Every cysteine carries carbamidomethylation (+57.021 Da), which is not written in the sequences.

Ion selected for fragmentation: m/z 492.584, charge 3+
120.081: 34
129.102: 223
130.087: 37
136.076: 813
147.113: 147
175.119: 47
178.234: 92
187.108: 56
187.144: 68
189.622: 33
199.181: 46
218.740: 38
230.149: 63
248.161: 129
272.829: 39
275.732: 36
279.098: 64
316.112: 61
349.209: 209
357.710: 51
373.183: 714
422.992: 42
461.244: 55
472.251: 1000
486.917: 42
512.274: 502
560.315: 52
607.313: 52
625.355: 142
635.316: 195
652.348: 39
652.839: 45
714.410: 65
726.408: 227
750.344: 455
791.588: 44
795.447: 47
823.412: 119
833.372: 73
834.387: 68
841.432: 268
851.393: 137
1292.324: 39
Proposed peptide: RTDVYDTIYTTK
Probability: 0.99
Modifications: none | Formula: C65H102N16O23 | Monoisotopic mass: 1474.7304 Da | Intensity explained: 83% | Precursor neutral mass: 1474.730 Da
Identified fragments:
  129.102 y1-H2O
  130.087 y1-NH3
  136.076 imm(Y)
  147.113 y1
  230.149 y2-H2O
  248.161 y2
  279.098 int(YD)
  349.209 y3
  373.183 b3
  472.251 b4
  486.917 precursor-NH3^3+
  512.274 y4
  625.355 y5
  635.316 b5
  726.408 y6
  750.344 b6
  823.412 y7-H2O
  833.372 b7-H2O
  841.432 y7
  851.393 b7

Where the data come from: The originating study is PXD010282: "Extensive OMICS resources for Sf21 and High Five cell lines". Species listed for the study: Spodoptera frugiperda and Trichoplusia ni. Sample conditions: strain: High Five; material: cells; extract: tryptic peptides, high pH reversed-phase prefractionated; method: MaxQuant Andromeda peak list, HCD FTMS. Peptides were produced with trypsin as the protease. Multiply charged fragments may be listed at their singly charged m/z, since the data were charge-deconvoluted.